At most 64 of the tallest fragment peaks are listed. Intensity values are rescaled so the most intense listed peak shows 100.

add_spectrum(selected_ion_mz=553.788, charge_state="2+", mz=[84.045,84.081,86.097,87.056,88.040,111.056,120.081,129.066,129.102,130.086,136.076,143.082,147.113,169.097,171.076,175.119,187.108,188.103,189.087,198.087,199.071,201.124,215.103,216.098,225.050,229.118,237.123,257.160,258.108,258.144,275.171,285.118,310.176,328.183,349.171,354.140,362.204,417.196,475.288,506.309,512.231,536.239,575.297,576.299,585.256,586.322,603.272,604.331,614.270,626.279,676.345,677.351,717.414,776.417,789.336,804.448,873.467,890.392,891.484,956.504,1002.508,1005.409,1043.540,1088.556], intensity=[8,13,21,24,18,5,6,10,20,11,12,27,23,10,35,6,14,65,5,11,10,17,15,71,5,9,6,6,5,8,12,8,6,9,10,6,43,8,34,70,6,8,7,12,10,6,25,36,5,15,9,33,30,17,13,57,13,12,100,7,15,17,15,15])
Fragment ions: 147.113 (y1 +K), 275.171 (y2 +Q), 362.204 (y3 +S), 475.288 (y4 +L), 604.331 (y5 +E), 717.414 (y6 +L), 804.448 (y7 +S), 891.484 (y8 +S), 216.098 (b2 +NT), 129.102 (y1-H2O), 130.086 (y1-NH3), 257.160 (y2-H2O), 258.144 (y2-NH3), 586.322 (y5-H2O), 873.467 (y8-H2O), 198.087 (b2-H2O), 199.071 (b2-NH3), 285.118 (b3-H2O), 87.056 (a1), 188.103 (a2), 171.076 (internal TS-H2O), 189.087 (internal TS), 201.124 (internal SL), 417.196 (internal SSLE), 84.045 (immonium E-H2O), 84.081 (immonium K-NH3), 86.097 (immonium L/I)
Suggested sequence: NTSSLELSQK - firm
Modifications: none; Formula: C45H79N13O19; Theoretical neutral mass: 1105.5615 Da; Intensity explained: 59%; Bonds covered: 8 of 9; Protein's organism: Flavobacterium johnsoniae; Neutral mass: 1105.561 Da

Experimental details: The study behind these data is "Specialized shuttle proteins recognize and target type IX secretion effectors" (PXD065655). Sample species: Flavobacterium johnsoniae. The sample: strain: CJ1827 (streptomycin-resistant derivative of ATCC 17061); material: cell lysate; medium: Casitone Yeast Extract (CYE); extract: anti-GFP co-immunoprecipitation after DSSO cross-linking. The digesting enzyme was trypsin. Instrument of acquisition: Q Exactive Plus. Processing: isotope clusters collapsed and converted to charge 1; other peaks left as measured.